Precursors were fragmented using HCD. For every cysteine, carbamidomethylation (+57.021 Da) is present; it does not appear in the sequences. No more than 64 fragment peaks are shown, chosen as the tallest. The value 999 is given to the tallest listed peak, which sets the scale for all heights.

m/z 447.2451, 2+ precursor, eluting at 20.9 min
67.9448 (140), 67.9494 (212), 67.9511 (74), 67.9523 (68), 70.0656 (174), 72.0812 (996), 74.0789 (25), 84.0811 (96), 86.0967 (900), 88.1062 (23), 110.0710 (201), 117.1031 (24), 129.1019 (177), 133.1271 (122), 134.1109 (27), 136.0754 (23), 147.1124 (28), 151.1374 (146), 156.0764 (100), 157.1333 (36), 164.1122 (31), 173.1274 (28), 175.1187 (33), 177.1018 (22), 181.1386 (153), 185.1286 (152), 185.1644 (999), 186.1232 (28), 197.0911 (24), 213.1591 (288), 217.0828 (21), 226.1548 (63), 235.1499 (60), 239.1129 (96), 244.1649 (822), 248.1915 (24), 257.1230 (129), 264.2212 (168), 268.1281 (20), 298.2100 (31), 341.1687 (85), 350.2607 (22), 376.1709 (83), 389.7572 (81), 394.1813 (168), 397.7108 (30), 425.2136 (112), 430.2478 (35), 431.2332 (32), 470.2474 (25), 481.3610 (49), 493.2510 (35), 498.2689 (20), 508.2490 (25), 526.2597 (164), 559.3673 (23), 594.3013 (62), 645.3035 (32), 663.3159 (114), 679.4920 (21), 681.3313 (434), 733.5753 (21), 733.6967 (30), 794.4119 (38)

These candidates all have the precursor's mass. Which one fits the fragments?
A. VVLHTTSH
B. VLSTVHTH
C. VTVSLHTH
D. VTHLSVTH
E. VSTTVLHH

Best fit: B

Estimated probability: 99%
Peak labels: 72.0812 V immonium, 86.0967 L/I immonium, 110.0710 H immonium, 156.0764 y1, 185.1644 a2, 213.1591 b2, 239.1129 y2-H2O, 257.1230 y2, 341.1687 y6++, 376.1709 y3-H2O, 394.1813 y3, 397.7108 y7++, 425.2136 internal-STVH, 493.2510 y4, 594.3013 y5, 663.3159 y6-H2O, 681.3313 y6, 794.4119 y7